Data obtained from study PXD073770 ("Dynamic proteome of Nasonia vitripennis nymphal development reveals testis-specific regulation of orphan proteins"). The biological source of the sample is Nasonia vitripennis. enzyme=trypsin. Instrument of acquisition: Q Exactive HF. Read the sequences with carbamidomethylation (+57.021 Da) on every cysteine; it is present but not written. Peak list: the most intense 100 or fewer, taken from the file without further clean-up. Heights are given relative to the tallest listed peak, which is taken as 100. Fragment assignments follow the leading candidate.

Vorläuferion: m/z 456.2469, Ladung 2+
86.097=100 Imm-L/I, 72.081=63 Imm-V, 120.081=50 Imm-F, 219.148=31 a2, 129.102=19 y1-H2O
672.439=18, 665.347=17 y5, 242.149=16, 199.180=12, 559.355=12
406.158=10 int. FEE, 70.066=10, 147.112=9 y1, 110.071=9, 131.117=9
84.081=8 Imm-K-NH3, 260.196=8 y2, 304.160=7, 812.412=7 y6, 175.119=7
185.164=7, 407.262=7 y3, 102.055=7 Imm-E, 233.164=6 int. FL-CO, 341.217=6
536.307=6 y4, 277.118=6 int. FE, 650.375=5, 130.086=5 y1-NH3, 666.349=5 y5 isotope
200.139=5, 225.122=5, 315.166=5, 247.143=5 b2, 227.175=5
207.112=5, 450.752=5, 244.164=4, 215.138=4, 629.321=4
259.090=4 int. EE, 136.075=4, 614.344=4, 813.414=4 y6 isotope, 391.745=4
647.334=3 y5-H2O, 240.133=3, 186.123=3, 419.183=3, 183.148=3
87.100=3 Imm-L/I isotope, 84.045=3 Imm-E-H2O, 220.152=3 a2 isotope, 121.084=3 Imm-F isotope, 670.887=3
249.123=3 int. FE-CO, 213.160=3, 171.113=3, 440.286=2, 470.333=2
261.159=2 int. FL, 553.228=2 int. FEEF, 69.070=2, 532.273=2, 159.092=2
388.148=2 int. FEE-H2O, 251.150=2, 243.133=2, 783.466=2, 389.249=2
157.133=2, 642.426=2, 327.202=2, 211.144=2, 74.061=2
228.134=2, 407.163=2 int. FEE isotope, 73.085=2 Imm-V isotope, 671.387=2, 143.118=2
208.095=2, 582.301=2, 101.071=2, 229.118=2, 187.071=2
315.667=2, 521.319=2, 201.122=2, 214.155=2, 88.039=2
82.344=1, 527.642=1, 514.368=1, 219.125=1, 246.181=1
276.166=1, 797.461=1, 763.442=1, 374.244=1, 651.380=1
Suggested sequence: VFEEFLK
Posterior probability: 0.99
Modified residues: none
Chemical formula: C45H66N8O12
Calculated monoisotopic mass: 910.4800 Da
Precursor error: -0.8 ppm
Bond coverage: 6 of 6
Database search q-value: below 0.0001
Taxon: Nasonia vitripennis
Measured neutral mass: 910.479 Da
Order not shown by the fragments: none